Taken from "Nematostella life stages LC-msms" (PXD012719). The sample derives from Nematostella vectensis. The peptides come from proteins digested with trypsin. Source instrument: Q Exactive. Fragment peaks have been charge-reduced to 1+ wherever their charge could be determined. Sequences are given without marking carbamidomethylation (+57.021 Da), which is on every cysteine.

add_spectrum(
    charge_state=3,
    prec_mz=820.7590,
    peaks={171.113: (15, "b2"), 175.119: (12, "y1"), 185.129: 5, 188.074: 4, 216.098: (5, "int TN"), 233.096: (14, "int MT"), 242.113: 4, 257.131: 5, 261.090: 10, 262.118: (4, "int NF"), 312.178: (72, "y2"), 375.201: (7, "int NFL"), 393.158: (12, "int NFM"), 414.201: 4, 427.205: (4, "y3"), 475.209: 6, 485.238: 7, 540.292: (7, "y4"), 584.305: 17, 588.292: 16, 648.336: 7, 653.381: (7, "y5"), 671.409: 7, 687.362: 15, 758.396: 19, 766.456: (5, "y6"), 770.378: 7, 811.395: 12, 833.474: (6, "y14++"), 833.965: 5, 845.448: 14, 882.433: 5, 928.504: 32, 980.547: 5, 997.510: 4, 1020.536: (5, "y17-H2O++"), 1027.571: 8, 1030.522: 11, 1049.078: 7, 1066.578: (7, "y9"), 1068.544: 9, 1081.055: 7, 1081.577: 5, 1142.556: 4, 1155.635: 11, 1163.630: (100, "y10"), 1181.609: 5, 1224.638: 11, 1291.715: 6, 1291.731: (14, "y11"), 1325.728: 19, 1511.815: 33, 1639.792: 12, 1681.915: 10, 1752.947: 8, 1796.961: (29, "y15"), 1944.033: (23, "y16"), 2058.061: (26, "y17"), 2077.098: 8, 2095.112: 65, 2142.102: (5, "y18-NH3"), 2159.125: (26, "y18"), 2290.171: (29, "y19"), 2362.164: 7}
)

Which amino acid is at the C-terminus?
Arginine (R)

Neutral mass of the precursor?
First m/z − 1.00728, then × 3: 2459.255 Da.

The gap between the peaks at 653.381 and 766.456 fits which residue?
Subtraction gives 113.075, which matches the residue mass of leucine or isoleucine (L/I) (113.084).

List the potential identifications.
VAMTNFMNFLKPGGWLIIDHR
Estimated confidence: high

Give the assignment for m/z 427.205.
m/z 427.205 = y3; the last 3 residues (DHR), charge 1+.

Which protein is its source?
Glycine N-methyltransferase (NEMVEDRAFT_v1g173936, A7SSQ7), residues 157 to 177.